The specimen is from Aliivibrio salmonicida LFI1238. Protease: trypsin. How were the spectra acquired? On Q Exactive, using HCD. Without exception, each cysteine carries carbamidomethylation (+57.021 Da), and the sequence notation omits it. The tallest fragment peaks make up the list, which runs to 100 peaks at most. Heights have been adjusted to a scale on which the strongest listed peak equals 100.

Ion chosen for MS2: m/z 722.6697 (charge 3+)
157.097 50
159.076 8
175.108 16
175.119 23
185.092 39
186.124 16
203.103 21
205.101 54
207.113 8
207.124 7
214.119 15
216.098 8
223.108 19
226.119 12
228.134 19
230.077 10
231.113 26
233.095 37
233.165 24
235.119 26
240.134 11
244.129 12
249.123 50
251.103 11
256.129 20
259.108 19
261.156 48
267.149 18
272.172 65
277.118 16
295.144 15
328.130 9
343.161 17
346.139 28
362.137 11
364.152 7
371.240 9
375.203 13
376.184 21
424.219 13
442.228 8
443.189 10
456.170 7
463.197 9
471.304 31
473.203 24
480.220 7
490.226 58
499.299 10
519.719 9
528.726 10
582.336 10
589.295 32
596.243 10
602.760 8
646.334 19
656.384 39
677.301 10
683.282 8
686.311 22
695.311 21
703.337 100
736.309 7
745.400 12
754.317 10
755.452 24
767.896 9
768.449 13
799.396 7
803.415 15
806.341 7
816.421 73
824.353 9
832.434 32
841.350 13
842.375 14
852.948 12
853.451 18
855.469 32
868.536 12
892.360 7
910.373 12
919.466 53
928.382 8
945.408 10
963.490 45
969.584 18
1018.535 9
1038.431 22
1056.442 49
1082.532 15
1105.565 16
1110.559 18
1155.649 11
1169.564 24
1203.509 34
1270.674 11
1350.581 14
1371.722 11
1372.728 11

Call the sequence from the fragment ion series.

The precursor's neutral mass is 2164.987 Da, given m/z 722.6697 and charge 3+.

y-ion ladder, read starting at the C-terminus, from H2O plus a proton (19.018):
y2 261.156: +242.138 = a gap that could be E + L/I, or K + N
y3 376.184: +115.028 = D
y4 490.226: +114.042 = N
y5 589.295: +99.069 = V
y6 703.337: +114.042 = N
y7 816.421: +113.084 = L/I
y8 963.490: +147.069 = F
y9 1110.559: +147.069 = F
MH+ exceeds the last y ion by 1055.44, corresponding to an unassigned stretch

Here is the b series, read from the N-terminus and starting from a proton (1.007):
b2 233.095: +232.088 = a gap that could be M + T
b3 362.137: +129.042 = E
b? 683.282: +321.145 = an unassigned stretch
b? 754.317: +71.035 = A
b? 841.350: +87.033 = S
b? 928.382: +87.032 = S
b? 1056.442: +128.060 = Q
b? 1203.509: +147.067 = F
b? 1350.581: +147.072 = F

Sequence with mass gaps: <232.088>E<321.145>ASSQFFLNVND<242.138>. Each L may be isoleucine.

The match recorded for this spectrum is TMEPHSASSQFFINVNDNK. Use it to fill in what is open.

The gap of 232.088 is TM, calculated 232.088.
The gap of 321.145 is PHS, calculated 321.144.
The gap of 242.138 is NK, calculated 242.138.
Total: 2164.985 Da calculated, 2164.987 Da from the precursor.

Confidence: 0.99
Identified fragments: 205.10 a2; 233.10 b2; 244.13 y2-NH3; 261.16 y2; 362.14 b3; 375.20 int FIN; 376.18 y3; 443.19 int NVND; 473.20 y4-NH3; 480.22 int PHSAS; 490.23 y4; 519.72 b10-H2O++; 528.73 b10++; 589.30 y5; 683.28 b6; 686.31 y6-NH3; 703.34 y6; 736.31 b7-H2O; 754.32 b7; 799.40 y7-NH3; 816.42 y7; 841.35 b8; 910.37 b9-H2O; 928.38 b9; 963.49 y8; 1038.43 b10-H2O; 1056.44 b10; 1110.56 y9; 1203.51 b11; 1350.58 b12
Probable second peptide in the scan: TTASVVAYTDGETLVGQPAKR [z=3] - 175.12 y1; 203.10 b2; 471.30 y4; 656.38 y6; 755.45 y7; 868.54 y8; 969.58 y9; 1155.65 y11; 1270.67 y12; 1371.72 y13